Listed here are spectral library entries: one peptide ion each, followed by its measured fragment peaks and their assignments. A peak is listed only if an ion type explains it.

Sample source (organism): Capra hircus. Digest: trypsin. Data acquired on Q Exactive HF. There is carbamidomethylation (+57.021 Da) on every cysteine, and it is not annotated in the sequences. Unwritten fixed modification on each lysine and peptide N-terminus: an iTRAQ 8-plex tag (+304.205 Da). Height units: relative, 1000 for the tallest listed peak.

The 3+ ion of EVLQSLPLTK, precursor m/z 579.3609
101.071,158 Q immonium
183.149,377 internal LP-CO
198.088,218 internal QS-H2O
211.144,112 internal LP
216.099,24 internal QS
242.149,49 internal LQ
305.209,81 whole tag
311.172,99 internal LQS-H2O
312.191,39 internal PLT
324.217,27 y3-H2O²⁺
329.182,15 internal LQS
372.748,59 y4-H2O²⁺
381.754,71 y4²⁺
406.256,48 a1
434.251,738 b1
451.314,279 y1
505.324,118 a2
515.310,32 b2-H2O
533.319,1000 b2
552.361,481 y2
618.412,79 a3
628.392,28 b3-H2O
646.404,583 b3
665.444,153 y3
744.488,33 y4-H2O
746.472,34 a4
762.498,462 y4
774.463,241 b4
833.498,43 a5
843.483,410 b5-H2O
861.493,208 b5
956.570,37 b6-H2O
974.583,28 b6
Assignment confidence: 0.99